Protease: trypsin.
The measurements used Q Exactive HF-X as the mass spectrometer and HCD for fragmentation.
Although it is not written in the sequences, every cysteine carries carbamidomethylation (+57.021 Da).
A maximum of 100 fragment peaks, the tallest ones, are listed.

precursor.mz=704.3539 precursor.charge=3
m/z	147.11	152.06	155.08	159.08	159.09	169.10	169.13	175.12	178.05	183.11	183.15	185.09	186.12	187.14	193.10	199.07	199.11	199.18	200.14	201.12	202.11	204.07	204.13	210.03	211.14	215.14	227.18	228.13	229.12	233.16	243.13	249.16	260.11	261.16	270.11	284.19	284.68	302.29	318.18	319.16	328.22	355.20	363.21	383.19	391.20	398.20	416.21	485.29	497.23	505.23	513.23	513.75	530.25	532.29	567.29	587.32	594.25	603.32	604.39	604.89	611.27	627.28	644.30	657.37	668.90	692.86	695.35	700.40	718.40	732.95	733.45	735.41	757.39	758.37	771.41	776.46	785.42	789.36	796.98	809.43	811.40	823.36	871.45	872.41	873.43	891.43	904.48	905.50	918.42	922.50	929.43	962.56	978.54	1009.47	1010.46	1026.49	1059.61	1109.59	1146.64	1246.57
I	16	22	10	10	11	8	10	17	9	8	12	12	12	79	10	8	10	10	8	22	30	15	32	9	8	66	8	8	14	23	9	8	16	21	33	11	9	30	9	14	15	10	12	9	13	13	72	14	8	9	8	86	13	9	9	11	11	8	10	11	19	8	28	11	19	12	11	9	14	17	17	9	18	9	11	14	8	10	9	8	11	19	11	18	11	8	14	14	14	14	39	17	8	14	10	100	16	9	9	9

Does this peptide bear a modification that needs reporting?
Yes, the following: deamidation on N18.

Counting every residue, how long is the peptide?
A total of 20 residues.

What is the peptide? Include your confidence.
1. TLLYGGIFGYPGDINNPN[Deamidated]GK (99%)

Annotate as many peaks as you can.
y10 1026.49
y10++ 513.75
a2 187.14
y4 416.21
b2 215.14
y9 929.43
internal PGD 270.11
y2 204.13
y6 644.30
internal IF-CO 233.16
internal DI-CO 201.12
internal IF 261.16
internal PGDINN 611.27
y8 872.41
y7 757.39
y1 147.11
b3 328.22
b9-H2O 904.48
y3 319.16
b9 922.50
y10-NH3 1009.47
internal DI 229.12
b7 718.40
internal LYGG 391.20
y4-H2O 398.20
y5 530.25
y2-H2O 186.12
b6-H2O 587.32
internal LL-CO 199.18
internal PG 155.08
b7-H2O 700.40
internal GIF 318.18
y10-NH3++ 505.23
internal PGDI 383.19
y12 1246.57
y6-NH3 627.28
internal PGDIN 497.23
internal IN 228.13
internal IN-CO 200.14
internal LL 227.18
y5-NH3 513.23

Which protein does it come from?
fructose-bisphosphatase (FBP, D8LLS2), residues 324 to 343.

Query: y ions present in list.
y1, y2, y3, y4, y5, y6, y7, y8, y9, y10 and y12.